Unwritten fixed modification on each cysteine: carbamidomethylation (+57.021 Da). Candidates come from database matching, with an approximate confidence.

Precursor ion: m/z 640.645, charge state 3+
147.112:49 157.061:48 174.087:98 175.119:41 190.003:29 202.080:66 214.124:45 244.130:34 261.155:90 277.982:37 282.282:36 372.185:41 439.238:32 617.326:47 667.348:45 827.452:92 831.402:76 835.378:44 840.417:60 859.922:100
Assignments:
859.922 → y16++
174.087 → a2
827.452 → y7
261.155 → y2
831.402 → y15++
202.080 → b2
147.112 → y1
617.326 → y5
372.185 → y3-H2O
244.130 → y2-NH3
Proposed peptides:
  NSGGGSQFSRDPLNLENK (high)
PTMs: none; Bonds covered: 6 of 17; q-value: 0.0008; Organism: Aspergillus brasiliensis; Observed mass: 1918.913 Da; Stretches of unproven order: N1-S2, G4-D11, P12-L13, N14-E16

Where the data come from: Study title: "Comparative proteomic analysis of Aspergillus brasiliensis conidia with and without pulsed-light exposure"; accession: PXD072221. Sample organism: Aspergillus brasiliensis CBS 101740. The sample: strain: CBS 101740; material: conidia; treatment: pulsed light; dose: 1.24 J/cm2. Cleavage enzyme: trypsin. The spectra were recorded on Q Exactive HF.